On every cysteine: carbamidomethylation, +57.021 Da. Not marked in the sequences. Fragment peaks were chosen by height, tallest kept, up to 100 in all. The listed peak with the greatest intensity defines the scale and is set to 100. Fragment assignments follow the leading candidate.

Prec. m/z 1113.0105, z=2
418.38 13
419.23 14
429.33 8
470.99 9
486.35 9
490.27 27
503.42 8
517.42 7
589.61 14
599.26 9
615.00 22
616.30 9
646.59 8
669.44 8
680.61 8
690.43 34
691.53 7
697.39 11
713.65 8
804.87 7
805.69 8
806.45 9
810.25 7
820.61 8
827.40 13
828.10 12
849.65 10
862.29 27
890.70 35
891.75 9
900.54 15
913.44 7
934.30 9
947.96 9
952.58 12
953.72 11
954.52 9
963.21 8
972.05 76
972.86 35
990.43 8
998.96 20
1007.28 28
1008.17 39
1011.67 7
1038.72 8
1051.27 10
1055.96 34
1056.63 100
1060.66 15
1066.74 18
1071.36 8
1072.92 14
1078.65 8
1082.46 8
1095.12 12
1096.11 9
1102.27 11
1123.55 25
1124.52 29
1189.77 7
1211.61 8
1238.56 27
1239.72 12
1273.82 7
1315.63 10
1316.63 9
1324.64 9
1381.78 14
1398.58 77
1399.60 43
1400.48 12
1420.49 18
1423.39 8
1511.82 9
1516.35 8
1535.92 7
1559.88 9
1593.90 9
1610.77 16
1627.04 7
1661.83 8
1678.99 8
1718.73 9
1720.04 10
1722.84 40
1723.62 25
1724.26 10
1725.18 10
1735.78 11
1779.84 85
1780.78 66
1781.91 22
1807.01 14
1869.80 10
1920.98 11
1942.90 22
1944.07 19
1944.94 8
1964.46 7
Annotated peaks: 419.23: y(3)+; 490.27: y(4)+; 690.43: y(6)+; 691.53: y(6)+ 13C; 697.39: b(7)-NH3+; 810.25: b(8)-NH3+; 827.40: b(8)+; 890.70: y(16)++; 952.58: y(8)+; 972.05: y(17)++; 1055.96: y(19)++; 1123.55: y(10)+; 1238.56: y(11)+; 1239.72: y(11)+ 13C; 1398.58: y(12)+; 1399.60: y(12)+ 13C; 1420.49: b(13)+; 1511.82: y(13)+; 1718.73: b(16)-NH3+; 1722.84: y(15)+; 1735.78: b(16)+; 1779.84: y(16)+; 1780.78: y(16)+ 13C; 1942.90: y(17)+; 1944.07: y(17)+ 13C
Putative peptide: NPAYGPNICDGNFDTVAMLR [very high]
PTMs: only the fixed ones | Monoisotopic mass: 2224.0041 Da | Error: +1.0 ppm | From protein: Matrix metalloproteinase-14 (Mmp14, P53690) | Precursor neutral mass: 2224.006 Da | Order taken from the database: P2-A3, P6-N7, G11-N12, T15-V16, M18-R20

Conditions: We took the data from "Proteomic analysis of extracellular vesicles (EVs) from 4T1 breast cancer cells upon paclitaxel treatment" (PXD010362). Organism(s): Mus musculus. Sample conditions: strain: 4T1; material: extracellular vesicles; treatment: paclitaxel; time: 72 h; medium: EV-depleted medium with 5% FBS. Instrument of acquisition: LTQ Orbitrap Elite. Expect fragment mass errors of up to 0.5 m/z.